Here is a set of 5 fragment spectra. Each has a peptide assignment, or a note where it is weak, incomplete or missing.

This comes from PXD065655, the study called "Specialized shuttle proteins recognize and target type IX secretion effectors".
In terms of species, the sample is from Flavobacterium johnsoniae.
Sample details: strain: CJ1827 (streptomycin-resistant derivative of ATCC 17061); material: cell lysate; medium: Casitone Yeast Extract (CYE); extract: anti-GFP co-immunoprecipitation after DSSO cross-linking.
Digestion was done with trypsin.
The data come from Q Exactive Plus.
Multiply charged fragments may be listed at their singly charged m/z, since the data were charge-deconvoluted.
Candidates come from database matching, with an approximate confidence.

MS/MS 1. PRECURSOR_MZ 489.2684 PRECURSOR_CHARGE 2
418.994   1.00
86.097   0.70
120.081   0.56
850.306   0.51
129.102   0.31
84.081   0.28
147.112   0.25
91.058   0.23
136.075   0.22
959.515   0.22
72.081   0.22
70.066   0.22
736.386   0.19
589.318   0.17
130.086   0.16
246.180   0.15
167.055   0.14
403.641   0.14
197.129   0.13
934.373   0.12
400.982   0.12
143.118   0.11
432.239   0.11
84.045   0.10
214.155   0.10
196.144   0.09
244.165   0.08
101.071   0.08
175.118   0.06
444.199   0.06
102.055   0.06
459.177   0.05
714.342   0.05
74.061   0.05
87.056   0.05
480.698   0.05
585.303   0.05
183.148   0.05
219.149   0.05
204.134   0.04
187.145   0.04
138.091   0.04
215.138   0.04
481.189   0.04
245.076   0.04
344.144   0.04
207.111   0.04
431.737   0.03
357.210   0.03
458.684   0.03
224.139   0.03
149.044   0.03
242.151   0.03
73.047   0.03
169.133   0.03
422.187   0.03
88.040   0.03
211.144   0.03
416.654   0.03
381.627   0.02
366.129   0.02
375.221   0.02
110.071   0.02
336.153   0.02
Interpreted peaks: y1 +K = 147.112, y2 +V = 246.180, y3 +E = 375.221, y5 +VD = 589.318, y6 +F = 736.386, b2 +QL = 242.151, y1-H2O = 129.102, y1-NH3 = 130.086, y3-H2O = 357.210, b2-H2O = 224.139, b5-H2O = 585.303, b6-H2O = 714.342, a1 = 101.071, a2 = 214.155, internal-VDE = 344.144, imm(V) = 72.081, imm(E-H2O) = 84.045, imm(K-NH3) = 84.081, imm(L/I) = 86.097, imm(D) = 88.040, imm(E) = 102.055, imm(F) = 120.081
Assignment: QLFVDEVK
How sure: very high
Modified residues: none
Mass error: -0.7 ppm
Bonds covered: 5 of 7
Neutral mass: 976.522 Da

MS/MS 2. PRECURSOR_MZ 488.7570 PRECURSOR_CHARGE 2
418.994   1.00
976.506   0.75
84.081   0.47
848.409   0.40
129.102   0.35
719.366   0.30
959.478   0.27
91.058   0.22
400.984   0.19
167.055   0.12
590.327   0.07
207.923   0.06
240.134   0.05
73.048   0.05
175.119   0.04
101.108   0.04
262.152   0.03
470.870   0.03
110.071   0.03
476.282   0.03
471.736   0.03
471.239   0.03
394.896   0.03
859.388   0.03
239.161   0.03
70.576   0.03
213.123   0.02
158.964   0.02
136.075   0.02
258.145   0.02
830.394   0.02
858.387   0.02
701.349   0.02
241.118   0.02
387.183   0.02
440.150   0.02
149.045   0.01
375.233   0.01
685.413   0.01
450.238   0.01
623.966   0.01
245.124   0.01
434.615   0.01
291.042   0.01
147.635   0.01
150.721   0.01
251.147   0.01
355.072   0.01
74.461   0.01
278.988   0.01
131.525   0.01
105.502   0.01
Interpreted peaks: y1 +R = 175.119, y2 +S = 262.152, y3 +I = 375.233, y4 +T = 476.282, y5 +N = 590.327, y6 +E = 719.366, y7 +E = 848.409, b2 +KE = 258.145, b3 +E = 387.183, y2-NH3 = 245.124, y6-H2O = 701.349, y7-H2O = 830.394, b2-H2O = 240.134, b2-NH3 = 241.118, a1 = 101.108, prec = 976.506, imm(K-NH3) = 84.081
Assignment: KEENTISR
How sure: very high
Modified residues: none
Mass error: +0.9 ppm
Bonds covered: 7 of 7
Neutral mass: 975.499 Da

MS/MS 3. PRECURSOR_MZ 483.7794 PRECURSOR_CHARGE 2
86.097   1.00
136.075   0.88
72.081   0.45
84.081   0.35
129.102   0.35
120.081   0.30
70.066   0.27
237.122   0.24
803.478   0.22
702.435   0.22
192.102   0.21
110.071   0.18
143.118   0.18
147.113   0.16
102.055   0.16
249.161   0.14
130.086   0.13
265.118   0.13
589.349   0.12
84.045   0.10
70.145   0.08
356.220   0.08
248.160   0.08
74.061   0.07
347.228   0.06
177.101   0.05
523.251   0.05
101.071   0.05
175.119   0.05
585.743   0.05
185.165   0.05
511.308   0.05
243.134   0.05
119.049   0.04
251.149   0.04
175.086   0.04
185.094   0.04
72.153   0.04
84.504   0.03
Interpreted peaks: y1 +K = 147.113, y2 +T = 248.160, y3 +V = 347.228, y5 +EI = 589.349, y6 +L = 702.435, y7 +T = 803.478, b2 +YT = 265.118, y1-H2O = 129.102, y1-NH3 = 130.086, a2 = 237.122, internal-LE = 243.134, internal-LEI = 356.220, imm(V) = 72.081, imm(T) = 74.061, imm(E-H2O) = 84.045, imm(K-NH3) = 84.081, imm(L/I) = 86.097, imm(E) = 102.055, imm(Y) = 136.075
Assignment: YTLEIVTK
How sure: very high
Modified residues: none
Mass error: +0.9 ppm
Bonds covered: 6 of 7
Neutral mass: 965.544 Da

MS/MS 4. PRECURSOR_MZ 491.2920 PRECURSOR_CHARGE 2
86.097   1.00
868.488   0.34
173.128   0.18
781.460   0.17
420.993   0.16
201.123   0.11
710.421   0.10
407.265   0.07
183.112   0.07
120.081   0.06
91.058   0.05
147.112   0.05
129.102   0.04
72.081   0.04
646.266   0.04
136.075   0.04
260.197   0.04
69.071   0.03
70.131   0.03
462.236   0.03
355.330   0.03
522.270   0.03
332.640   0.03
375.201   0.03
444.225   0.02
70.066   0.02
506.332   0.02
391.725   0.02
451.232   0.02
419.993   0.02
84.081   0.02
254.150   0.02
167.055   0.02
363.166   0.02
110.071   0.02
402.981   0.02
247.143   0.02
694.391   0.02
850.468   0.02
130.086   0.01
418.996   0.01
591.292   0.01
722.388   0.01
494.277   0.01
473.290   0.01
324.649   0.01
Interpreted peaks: y1 +K = 147.112, y2 +I = 260.197, y3 +F = 407.265, y4 +V = 506.332, y6 +GF = 710.421, y7 +A = 781.460, y8 +S = 868.488, b2 +IS = 201.123, b7 = 722.388, y1-H2O = 129.102, y1-NH3 = 130.086, b2-H2O = 183.112, b3-H2O = 254.150, a2 = 173.128, a7 = 694.391, internal-FV = 247.143, internal-SAGF = 363.166, internal-AGFV = 375.201, internal-GFVF = 451.232, imm(V) = 72.081, imm(K-NH3) = 84.081, imm(L/I) = 86.097, imm(F) = 120.081
Assignment: ISAGFVFIK
How sure: very high
Modified residues: none
Mass error: -0.1 ppm
Bonds covered: 7 of 8
Neutral mass: 980.569 Da

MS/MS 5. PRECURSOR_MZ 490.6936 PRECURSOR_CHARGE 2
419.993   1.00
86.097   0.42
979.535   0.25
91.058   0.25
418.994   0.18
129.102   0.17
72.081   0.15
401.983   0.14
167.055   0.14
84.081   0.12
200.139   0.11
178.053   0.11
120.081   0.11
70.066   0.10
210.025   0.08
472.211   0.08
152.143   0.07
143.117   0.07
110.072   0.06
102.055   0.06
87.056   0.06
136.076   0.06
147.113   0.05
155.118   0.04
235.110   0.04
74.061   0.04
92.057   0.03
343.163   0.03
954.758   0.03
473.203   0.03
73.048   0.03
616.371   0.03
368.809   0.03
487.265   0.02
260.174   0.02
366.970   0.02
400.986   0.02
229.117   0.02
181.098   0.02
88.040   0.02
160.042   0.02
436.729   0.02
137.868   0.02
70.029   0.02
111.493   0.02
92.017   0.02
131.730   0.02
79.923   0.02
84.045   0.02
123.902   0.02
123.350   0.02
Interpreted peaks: none made
Assignment: not identified
Neutral mass: 979.373 Da